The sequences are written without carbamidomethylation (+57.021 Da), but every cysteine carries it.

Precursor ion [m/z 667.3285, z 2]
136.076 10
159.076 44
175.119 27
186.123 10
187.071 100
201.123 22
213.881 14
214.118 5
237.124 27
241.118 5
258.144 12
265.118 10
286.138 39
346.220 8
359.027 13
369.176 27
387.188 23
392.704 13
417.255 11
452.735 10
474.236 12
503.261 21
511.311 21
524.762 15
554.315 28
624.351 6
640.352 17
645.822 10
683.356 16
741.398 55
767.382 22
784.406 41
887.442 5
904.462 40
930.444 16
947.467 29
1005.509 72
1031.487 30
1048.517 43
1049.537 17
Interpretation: DAVTYTEHAK(carb)R (0.90)
PTMs: carbamylation on K10
Molecular formula: C56H88N18O20
Precursor mass error: +0.2 ppm
Matched intensity: 66%
Bond coverage: 9 of 10
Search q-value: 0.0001
Species: Dreissena polymorpha
Neutral mass: 1332.642 Da
Residues whose order the peaks leave open: D1-A2
Fragment matches:
136.076 10 imm. Y
159.076 44 a2
175.119 27 y1
186.123 10 ?
187.071 100 b2
201.123 22 internal VT
213.881 14 ?
214.118 5 ?
237.124 27 internal TY-28
241.118 5 ?
258.144 12 a3
265.118 10 internal TY
286.138 39 b3
346.220 8 y2
359.027 13 ?
369.176 27 b4-18
387.188 23 b4
392.704 13 y6^2
417.255 11 y3
452.735 10 ?
474.236 12 y7^2
503.261 21 ?
511.311 21 ?
524.762 15 y8^2
554.315 28 y4
624.351 6 ?
640.352 17 ?
645.822 10 ?
683.356 16 y5
741.398 55 ?
767.382 22 y6-17
784.406 41 y6
887.442 5 ?
904.462 40 ?
930.444 16 y7-17
947.467 29 y7
1005.509 72 ?
1031.487 30 y8-17
1048.517 43 y8
1049.537 17 ?

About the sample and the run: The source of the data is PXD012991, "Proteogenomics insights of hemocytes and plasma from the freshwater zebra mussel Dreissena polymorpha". The material is from Dreissena polymorpha. Digestion: trypsin. Data acquired on Q Exactive.